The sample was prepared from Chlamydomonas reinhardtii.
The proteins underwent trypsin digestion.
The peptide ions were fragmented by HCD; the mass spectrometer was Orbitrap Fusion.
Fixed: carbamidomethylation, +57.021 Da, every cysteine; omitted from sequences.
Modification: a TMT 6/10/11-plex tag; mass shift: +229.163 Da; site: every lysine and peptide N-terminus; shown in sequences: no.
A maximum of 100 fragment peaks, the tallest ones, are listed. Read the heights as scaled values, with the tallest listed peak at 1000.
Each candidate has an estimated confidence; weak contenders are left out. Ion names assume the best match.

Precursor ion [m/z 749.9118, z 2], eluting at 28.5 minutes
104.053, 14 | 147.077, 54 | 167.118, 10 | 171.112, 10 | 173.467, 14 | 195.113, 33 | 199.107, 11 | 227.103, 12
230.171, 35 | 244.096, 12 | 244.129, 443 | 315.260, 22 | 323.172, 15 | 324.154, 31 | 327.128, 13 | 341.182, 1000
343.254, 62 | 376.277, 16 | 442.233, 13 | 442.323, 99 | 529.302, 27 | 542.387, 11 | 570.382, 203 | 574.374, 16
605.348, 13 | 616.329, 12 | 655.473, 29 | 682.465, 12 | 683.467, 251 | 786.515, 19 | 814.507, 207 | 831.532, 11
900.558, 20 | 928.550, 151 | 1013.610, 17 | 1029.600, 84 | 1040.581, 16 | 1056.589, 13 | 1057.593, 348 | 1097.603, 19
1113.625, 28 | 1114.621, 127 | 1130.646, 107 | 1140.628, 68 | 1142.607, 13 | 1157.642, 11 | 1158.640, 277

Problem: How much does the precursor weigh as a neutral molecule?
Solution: 1497.809 Da, from (m/z − 1.00728) × 2.

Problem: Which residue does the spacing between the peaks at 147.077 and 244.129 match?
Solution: Gap of 97.052 observed, consistent with residue mass 97.053 for proline (P).

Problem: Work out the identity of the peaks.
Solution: y1 +Q (147.077) | y2 +P (244.129) | y3 +P (341.182) | y4 +T (442.233) | b1 +L (343.254) | b2 +V (442.323) | b3 +Q (570.382) | b4 +L (683.467) | b5 +M (814.507) | b6 +N (928.550) | b7 +E (1057.593) | b8 +T (1158.640) | y2-NH3 (227.103) | y3-H2O (323.172) | y3-NH3 (324.154) | b8-H2O (1140.628) | a1 (315.260) | a3 (542.387) | a4 (655.473) | a5 (786.515) | a6 (900.558) | a7 (1029.600) | a8 (1130.646) | internal PP-CO (167.118) | internal TP-CO (171.112) | internal PP (195.113) | internal TP (199.107) | immonium M (104.053) | whole tag (230.171)

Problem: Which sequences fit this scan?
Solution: LVQLMNETPPQ (secure)

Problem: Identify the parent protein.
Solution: Polycystin cation channel PKD1/PKD2 domain-containing protein (CHLRE_17g715300v5, A0A2K3CPX6), residues 1634 to 1644; it is shared, with other genes numbering 1.